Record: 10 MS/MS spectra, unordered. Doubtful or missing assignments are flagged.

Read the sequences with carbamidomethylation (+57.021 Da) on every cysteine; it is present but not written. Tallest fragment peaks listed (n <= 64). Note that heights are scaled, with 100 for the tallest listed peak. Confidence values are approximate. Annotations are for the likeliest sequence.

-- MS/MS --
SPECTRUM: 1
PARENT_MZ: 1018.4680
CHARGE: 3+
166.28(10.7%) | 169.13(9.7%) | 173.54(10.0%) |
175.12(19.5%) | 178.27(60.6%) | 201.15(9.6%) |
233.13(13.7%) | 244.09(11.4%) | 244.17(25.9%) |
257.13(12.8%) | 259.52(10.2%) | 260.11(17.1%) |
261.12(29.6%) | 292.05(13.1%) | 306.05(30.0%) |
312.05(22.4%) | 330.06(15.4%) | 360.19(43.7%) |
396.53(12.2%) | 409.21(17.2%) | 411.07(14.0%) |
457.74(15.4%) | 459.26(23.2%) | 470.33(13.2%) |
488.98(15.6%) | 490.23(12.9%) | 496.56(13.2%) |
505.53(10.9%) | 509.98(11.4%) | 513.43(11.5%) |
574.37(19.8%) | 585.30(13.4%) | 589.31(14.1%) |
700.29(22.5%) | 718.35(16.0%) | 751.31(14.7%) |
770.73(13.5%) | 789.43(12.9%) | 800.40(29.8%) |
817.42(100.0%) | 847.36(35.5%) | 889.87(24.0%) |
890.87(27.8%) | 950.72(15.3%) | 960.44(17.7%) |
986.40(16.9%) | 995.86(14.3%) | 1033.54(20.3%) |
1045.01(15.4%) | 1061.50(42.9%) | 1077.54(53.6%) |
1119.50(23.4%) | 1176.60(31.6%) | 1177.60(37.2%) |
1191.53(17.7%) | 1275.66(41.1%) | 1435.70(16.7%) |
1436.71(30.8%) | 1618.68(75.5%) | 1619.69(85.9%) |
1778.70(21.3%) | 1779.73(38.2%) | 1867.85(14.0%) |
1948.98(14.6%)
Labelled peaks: none made
Candidate: no confident match

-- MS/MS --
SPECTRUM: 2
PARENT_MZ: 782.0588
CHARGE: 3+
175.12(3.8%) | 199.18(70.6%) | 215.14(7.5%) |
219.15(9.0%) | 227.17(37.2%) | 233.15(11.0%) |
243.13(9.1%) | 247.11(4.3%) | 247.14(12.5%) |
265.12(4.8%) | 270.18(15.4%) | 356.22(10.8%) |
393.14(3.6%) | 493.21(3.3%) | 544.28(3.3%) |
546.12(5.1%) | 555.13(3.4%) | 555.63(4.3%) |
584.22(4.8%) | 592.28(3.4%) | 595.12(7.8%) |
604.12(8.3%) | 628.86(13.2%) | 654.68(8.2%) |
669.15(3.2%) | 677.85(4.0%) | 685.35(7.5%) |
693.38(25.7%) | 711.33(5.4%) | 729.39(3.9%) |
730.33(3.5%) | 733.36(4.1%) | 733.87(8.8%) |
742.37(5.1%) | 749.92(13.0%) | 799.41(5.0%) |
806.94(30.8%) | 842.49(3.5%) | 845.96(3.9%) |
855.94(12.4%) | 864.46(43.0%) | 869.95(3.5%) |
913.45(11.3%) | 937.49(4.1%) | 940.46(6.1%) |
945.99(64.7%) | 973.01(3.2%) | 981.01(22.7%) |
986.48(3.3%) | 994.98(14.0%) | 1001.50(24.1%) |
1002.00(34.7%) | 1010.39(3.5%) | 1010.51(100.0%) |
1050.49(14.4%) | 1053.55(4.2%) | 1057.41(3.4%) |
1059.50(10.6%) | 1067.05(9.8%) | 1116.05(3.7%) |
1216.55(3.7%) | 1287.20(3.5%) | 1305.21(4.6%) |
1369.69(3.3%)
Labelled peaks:
- y(1), 175.12
- a(2), 199.18
- internal LE-CO, 215.14
- b(2), 227.17
- internal LE, 243.13
- b(3), 356.22
- internal YDN, 393.14
- y(11)-H3PO4++, 628.86
- y(11)++, 677.85
- y(12)-H3PO4++, 693.38
- y(6)-H3PO4, 729.39
- y(12)-H2O++, 733.36
- y(12)++, 742.37
- y(13)-H3PO4++, 749.92
- y(14)-H3PO4++, 806.94
- y(7)-H3PO4, 842.49
- y(14)++, 855.94
- y(15)-H3PO4++, 864.46
- y(15)++, 913.45
- y(7), 940.46
- y(16)-H3PO4++, 945.99
- y(16)++, 994.98
- y(17)-H3PO4++, 1010.51
- y(17)-H2O++, 1050.49
- y(8), 1053.55
- y(17)++, 1059.50
- y(18)-H3PO4++, 1067.05
- y(18)++, 1116.05
Candidate: LLEYDNIEGMILLSELS(+79.97)RR - 60%; alternatively LLEYDNIEGMILLS(+79.97)ELSRR - 40%
These differ only in where the modification sits.

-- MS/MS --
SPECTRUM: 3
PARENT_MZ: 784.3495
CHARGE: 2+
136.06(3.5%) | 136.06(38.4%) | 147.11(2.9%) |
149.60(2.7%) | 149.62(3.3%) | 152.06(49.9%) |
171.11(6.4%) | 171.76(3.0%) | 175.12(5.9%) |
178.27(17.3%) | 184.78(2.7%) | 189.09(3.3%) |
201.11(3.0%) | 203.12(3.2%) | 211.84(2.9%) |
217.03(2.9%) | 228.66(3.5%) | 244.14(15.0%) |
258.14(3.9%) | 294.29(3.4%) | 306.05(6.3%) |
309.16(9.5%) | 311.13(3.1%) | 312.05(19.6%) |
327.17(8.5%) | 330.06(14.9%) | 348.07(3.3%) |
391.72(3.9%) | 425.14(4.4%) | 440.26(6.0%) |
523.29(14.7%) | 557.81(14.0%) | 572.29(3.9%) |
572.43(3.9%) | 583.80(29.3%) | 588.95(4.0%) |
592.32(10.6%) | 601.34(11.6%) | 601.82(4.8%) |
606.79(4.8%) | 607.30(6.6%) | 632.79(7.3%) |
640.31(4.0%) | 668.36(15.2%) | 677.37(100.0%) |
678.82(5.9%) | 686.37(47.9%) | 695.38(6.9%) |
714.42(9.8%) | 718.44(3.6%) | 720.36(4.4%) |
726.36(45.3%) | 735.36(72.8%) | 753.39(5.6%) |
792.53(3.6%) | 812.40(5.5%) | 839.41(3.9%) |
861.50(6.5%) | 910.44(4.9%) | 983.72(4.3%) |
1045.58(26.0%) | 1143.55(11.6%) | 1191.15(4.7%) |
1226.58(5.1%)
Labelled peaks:
- b(2), 171.11
- y(1), 175.12
- y(2)-H3PO4, 244.14
- b(3), 258.14
- b(4)-H3PO4, 327.17
- b(4), 425.14
- y(9)-H3PO4++, 523.29
- y(9)++, 572.29
- y(5)-H3PO4, 601.34
- y(10)-H3PO4++, 606.79
- y(10)-H3PO4++ 13C, 607.30
- y(12)-H3PO4++, 678.82
- y(6)-H3PO4, 714.42
- p-H3PO4++, 735.36
- y(6), 812.40
- y(7)-H3PO4, 861.50
- y(9)-H3PO4, 1045.58
- y(9), 1143.55
- b(11), 1226.58
Candidate: LGSS(+79.97)PSFLTQKS(+79.97)R - 95%
Monoisotopic mass: 1566.6844 Da; Mass error: +0.0 ppm; Intensity explained: 30%; Bonds covered: 6 of 12

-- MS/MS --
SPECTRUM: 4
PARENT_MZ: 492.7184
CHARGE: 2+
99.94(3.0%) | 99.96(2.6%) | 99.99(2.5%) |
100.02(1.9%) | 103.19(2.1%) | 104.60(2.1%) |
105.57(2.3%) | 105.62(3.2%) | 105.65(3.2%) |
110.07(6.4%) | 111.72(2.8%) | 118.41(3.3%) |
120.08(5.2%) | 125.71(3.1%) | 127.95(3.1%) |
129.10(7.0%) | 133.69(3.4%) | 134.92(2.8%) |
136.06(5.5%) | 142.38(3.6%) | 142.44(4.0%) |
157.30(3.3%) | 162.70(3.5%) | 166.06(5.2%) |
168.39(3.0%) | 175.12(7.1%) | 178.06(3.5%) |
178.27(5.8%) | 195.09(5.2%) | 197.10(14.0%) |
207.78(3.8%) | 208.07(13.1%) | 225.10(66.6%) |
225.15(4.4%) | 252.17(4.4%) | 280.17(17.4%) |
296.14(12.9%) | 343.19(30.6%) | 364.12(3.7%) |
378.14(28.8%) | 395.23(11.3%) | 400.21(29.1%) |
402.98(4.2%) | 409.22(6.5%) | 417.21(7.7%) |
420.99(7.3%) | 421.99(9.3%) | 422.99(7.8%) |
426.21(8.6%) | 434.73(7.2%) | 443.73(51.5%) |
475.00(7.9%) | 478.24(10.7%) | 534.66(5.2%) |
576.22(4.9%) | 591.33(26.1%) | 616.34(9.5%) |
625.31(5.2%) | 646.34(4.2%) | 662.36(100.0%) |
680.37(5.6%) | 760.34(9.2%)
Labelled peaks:
- Imm-H, 110.07
- Imm-F, 120.08
- y(1), 175.12
- a(2), 197.10
- b(2), 225.10
- b(3), 296.14
- y(7)-H3PO4++, 400.21
- b(4), 409.22
- p-H3PO4++, 443.73
- b(5)-H3PO4, 478.24
- b(5), 576.22
- y(5)-H3PO4, 591.33
- b(6)-H3PO4, 625.31
- y(6)-H3PO4, 662.36
- y(6), 760.34
Candidate: SHAIS(+79.97)FSR - 80%; alternatively SHAISFS(+79.97)R - 15%
These differ only in where the modification sits.

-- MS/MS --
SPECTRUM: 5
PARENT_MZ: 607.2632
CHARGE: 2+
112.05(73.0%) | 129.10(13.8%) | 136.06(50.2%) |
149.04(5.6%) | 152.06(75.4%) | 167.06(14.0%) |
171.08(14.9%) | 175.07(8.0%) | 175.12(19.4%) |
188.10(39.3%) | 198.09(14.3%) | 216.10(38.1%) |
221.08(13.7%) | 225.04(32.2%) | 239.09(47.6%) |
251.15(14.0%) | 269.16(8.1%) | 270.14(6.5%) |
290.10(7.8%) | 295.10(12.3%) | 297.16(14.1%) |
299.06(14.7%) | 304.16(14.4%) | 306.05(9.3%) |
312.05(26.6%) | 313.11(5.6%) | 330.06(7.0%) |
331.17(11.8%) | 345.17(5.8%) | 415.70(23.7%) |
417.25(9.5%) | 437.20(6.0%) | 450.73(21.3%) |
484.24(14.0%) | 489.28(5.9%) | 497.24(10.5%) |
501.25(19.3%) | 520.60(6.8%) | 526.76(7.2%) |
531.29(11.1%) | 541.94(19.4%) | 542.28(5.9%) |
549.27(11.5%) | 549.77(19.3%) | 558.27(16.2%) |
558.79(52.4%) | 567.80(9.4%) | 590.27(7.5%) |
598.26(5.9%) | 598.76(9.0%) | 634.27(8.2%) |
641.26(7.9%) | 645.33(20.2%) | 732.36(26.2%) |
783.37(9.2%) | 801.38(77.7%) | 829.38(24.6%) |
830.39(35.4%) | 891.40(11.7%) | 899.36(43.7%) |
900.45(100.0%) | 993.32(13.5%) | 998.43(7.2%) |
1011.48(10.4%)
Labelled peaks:
- y(1), 175.12
- a(2), 188.10
- b(2)-H2O, 198.09
- b(2), 216.10
- b(3)-H2O, 297.16
- y(2), 304.16
- y(3), 417.25
- y(8)-H3PO4++, 450.73
- y(9)-H3PO4++, 501.25
- y(4), 531.29
- p-H3PO4++, 558.27
- p-H2O++, 598.26
- y(5), 645.33
- y(6), 732.36
- y(7)-H3PO4, 801.38
- y(7), 899.36
- y(8)-H3PO4, 900.45
- y(8), 998.43
Candidate: NTVS(+79.97)SNNLER - 95%
Monoisotopic mass: 1212.5136 Da; Mass error: -1.4 ppm; Intensity explained: 38%; Bonds covered: 8 of 9

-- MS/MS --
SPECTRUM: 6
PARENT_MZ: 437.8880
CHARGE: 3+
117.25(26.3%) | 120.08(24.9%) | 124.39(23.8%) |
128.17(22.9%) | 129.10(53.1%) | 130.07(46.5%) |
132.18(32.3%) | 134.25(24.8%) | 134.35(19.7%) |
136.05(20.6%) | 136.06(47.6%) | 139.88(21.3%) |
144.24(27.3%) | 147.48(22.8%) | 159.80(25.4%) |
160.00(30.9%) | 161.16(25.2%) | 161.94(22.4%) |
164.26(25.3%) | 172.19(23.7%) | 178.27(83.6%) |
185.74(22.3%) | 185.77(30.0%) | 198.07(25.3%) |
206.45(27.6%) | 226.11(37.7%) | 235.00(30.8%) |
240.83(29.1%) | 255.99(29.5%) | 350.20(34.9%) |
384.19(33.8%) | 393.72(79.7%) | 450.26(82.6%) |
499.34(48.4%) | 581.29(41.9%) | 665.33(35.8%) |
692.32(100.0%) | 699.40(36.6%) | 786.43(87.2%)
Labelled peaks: none made
Candidate: no reliable match

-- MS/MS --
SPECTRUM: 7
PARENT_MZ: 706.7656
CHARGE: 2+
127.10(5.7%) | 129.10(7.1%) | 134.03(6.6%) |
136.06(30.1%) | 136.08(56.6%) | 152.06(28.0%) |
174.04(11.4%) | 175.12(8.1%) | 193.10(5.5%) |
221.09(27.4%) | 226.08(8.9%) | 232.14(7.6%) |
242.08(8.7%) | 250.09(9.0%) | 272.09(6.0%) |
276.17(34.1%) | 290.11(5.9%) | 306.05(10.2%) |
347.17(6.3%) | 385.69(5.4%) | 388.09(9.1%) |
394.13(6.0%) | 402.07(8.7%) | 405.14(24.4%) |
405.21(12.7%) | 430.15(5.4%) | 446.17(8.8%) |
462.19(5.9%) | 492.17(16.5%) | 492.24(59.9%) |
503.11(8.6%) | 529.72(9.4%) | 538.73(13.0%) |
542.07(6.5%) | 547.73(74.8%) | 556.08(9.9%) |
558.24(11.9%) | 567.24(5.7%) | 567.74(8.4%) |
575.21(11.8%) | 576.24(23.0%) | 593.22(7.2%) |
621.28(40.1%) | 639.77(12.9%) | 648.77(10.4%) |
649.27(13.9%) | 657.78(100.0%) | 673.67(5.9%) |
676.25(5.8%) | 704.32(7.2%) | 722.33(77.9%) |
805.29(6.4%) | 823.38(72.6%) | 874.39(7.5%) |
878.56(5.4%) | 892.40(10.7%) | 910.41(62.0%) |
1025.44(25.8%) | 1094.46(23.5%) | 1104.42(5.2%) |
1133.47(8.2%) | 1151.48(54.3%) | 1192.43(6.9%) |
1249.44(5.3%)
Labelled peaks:
- Imm-Y, 136.08
- y(1), 175.12
- a(2), 193.10
- b(2), 221.09
- y(2), 276.17
- b(3)-H3PO4, 290.11
- b(3), 388.09
- b(4)-H3PO4, 405.14
- y(3), 405.21
- b(5)-H3PO4, 492.17
- y(4), 492.24
- b(4), 503.11
- y(10)-H3PO4++, 547.73
- y(11)-H3PO4++, 576.24
- b(6)-H3PO4, 593.22
- y(5), 621.28
- p-H3PO4++, 657.78
- y(6)-H2O, 704.32
- y(6), 722.33
- y(7), 823.38
- y(8)-H2O, 892.40
- y(8), 910.41
- y(9), 1025.44
- y(10)-H3PO4, 1094.46
- y(11)-H3PO4, 1151.48
- y(10), 1192.43
Candidate: YGS(+79.97)DSTTESETR - 99%
Monoisotopic mass: 1411.5140 Da; Mass error: +1.8 ppm; Intensity explained: 71%; Bonds covered: 10 of 11

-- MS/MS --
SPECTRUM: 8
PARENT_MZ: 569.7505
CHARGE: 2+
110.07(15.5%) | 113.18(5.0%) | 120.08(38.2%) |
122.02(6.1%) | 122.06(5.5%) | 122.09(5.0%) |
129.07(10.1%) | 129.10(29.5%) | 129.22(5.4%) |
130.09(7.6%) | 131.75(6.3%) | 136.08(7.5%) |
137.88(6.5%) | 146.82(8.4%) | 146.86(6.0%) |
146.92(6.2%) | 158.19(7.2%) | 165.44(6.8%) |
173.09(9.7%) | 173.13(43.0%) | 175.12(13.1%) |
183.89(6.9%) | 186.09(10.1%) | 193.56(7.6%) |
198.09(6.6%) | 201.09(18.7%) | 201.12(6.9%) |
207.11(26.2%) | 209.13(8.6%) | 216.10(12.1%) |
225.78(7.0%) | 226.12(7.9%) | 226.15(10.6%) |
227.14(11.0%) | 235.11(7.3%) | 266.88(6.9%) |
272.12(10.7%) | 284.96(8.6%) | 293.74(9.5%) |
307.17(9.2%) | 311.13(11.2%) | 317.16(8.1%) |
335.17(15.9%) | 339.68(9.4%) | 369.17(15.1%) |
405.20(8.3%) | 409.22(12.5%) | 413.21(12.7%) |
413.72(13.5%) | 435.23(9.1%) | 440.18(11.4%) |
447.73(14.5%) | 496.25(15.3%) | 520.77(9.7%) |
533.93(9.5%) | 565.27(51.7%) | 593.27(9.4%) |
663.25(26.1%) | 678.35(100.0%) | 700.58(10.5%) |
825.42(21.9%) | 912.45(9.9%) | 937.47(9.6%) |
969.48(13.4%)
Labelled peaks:
- Imm-F, 120.08
- b(2), 129.07
- y(1), 175.12
- b(3)-H2O, 198.09
- internal SF-CO, 207.11
- b(3), 216.10
- internal SF, 235.11
- y(6)-H3PO4++, 339.68
- y(3), 409.22
- y(7)-H3PO4++, 413.21
- y(7)-H3PO4++ 13C, 413.72
- y(4), 496.25
- y(5)-H3PO4, 565.27
- y(5), 663.25
- y(6)-H3PO4, 678.35
- y(7)-H3PO4, 825.42
- y(8)-H3PO4, 912.45
- y(9)-H3PO4, 969.48
Candidate: AGSFLS(+79.97)SSFR - 95%
Monoisotopic mass: 1137.4856 Da; Mass error: +0.8 ppm; Intensity explained: 46%; Bonds covered: 6 of 9

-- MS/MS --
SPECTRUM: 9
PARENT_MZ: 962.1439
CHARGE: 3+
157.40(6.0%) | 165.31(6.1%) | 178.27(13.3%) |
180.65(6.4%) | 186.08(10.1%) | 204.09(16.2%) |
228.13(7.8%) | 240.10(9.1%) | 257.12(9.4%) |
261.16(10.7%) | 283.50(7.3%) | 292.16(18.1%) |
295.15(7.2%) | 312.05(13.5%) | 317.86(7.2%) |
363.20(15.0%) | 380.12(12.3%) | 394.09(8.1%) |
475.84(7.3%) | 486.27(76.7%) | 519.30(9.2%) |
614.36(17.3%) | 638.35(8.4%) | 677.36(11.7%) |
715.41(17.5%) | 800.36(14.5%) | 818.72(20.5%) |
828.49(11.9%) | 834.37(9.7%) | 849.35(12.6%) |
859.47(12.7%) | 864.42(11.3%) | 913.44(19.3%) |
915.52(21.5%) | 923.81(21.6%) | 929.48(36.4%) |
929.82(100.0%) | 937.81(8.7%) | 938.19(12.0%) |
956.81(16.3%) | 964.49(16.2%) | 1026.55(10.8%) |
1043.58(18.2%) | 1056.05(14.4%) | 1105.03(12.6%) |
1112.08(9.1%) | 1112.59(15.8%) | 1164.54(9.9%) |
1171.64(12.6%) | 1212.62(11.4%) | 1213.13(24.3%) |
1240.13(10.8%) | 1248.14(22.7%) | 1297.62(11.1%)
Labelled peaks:
- internal NI, 228.13
- internal QQ, 257.12
- y(2), 261.16
- b(2), 292.16
- b(3), 363.20
- y(4), 486.27
- y(5), 614.36
- b(6), 677.36
- y(6), 715.41
- y(7), 828.49
- b(8)-H3PO4, 859.47
- y(8), 915.52
- p-H3PO4+++, 929.48
- p-H3PO4+++ 13C, 929.82
- y(17)++, 964.49
- y(9)-NH3, 1026.55
- y(9), 1043.58
- y(20)-H3PO4++, 1112.08
- y(20)-H3PO4++ 13C, 1112.59
- y(10), 1171.64
- y(22)-H3PO4++, 1212.62
- y(22)-H3PO4++ 13C, 1213.13
- y(23)-H3PO4++, 1248.14
Candidate: YKASNIS(+79.97)LGSVEQQQQQSITKPQNK - 85%; alternatively YKASNISLGS(+79.97)VEQQQQQSITKPQNK - 5%
These differ only in where the modification sits.
Monoisotopic mass: 2883.4128 Da; Mass error: -1.0 ppm; Intensity explained: 59%; Bonds covered: 12 of 24

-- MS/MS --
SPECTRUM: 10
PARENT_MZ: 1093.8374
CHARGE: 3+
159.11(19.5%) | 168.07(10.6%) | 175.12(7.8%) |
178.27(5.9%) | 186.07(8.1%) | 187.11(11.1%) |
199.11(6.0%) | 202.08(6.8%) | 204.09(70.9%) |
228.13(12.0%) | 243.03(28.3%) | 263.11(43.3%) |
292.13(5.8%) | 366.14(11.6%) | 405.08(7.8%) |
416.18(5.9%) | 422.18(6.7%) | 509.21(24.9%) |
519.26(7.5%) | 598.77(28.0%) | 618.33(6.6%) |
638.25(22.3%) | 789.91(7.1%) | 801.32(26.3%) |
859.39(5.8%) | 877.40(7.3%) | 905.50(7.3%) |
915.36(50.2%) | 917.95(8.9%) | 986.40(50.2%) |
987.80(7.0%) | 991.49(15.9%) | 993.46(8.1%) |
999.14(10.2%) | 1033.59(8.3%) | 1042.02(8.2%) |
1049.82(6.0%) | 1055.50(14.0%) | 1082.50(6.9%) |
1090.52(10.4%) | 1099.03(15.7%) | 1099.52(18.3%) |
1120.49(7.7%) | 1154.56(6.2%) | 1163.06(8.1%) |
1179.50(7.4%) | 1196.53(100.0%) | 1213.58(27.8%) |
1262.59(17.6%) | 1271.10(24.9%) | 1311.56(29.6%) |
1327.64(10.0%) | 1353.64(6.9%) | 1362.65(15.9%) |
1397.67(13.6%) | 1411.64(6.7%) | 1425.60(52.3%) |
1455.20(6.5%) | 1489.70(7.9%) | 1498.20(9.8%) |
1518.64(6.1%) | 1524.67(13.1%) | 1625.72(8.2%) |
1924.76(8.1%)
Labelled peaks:
- a(2), 159.11
- y(1), 175.12
- b(2), 187.11
- y(10)++, 618.33
- y(7), 905.50
- y(15)++, 917.95
- y(16)++, 991.49
- y(8), 1033.59
- y(17)++, 1042.02
- y(18)-NH3++, 1090.52
- y(18)++, 1099.03
- y(19)++, 1163.06
- y(20)++, 1213.58
- y(21)-NH3++, 1262.59
- y(21)++, 1271.10
- y(22)++, 1327.64
- y(24)-H3PO4++, 1397.67
- y(26)-H3PO4++, 1498.20
Candidate: SVSNAS(+79.97)LDTQNTFEQNVESDKNFNKLNR - 75%; alternatively SVS(+79.97)NASLDTQNTFEQNVESDKNFNKLNR - 20%
These differ only in where the modification sits.

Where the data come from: Organisms in this study: Saccharomyces cerevisiae and Homo sapiens. The instrument used was Orbitrap Fusion Lumos.